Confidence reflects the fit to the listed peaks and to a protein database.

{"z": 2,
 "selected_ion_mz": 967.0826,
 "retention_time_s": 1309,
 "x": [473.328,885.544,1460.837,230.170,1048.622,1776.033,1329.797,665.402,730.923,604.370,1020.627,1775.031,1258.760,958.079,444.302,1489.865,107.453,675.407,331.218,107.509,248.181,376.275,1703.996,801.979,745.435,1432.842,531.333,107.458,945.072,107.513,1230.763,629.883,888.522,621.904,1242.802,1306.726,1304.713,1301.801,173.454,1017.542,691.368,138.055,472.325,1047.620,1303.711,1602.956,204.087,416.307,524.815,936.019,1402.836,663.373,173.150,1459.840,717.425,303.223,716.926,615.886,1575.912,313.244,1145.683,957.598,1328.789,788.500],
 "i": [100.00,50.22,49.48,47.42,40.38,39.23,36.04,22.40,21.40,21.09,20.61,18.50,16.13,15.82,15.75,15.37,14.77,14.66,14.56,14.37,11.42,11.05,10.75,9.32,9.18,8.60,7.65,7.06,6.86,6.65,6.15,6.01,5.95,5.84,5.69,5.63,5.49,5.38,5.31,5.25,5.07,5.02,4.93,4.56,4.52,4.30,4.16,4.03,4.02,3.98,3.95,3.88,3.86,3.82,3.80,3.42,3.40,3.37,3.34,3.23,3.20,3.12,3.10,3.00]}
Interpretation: (+229.16)-TISC(+57.02)K(+229.16)PLAMPK(+229.16) [firm, 99%]
Elemental formula: C78[13C]12H156N17[15N]3O21S2
Calculated monoisotopic mass: 1932.1509 Da
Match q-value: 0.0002
Annotation: 376.28 (y1) | 473.33 (y2) | 604.37 (y3) | 675.41 (y4) | 885.54 (y6) | 1242.80 (y7) | 621.90 (y7(2+)) | 1402.84 (y8) | 1489.87 (y9) | 745.44 (y9(2+)) | 1602.96 (y10) | 801.98 (y10(2+)) | 331.22 (b1) | 444.30 (b2) | 531.33 (b3) | 691.37 (b4) | 1048.62 (b5) | 524.82 (b5(2+)) | 1145.68 (b6) | 1258.76 (b7) | 629.88 (b7(2+)) | 1329.80 (b8) | 665.40 (b8(2+)) | 1460.84 (b9) | 730.92 (b9(2+)) | 303.22 (a1) | 416.31 (a2) | 663.37 (a4) | 1020.63 (a5) | 1230.76 (a7) | 1301.80 (a8) | 1432.84 (a9) | 958.08 (precursor-H2O(2+)) | 230.17 (tag ion)

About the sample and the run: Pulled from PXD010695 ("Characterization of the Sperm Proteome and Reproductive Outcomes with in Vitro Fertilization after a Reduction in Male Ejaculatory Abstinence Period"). The sample analysed here came from Homo sapiens. The peptides result from digestion with trypsin. Data were collected with HCD fragmentation on Orbitrap Fusion.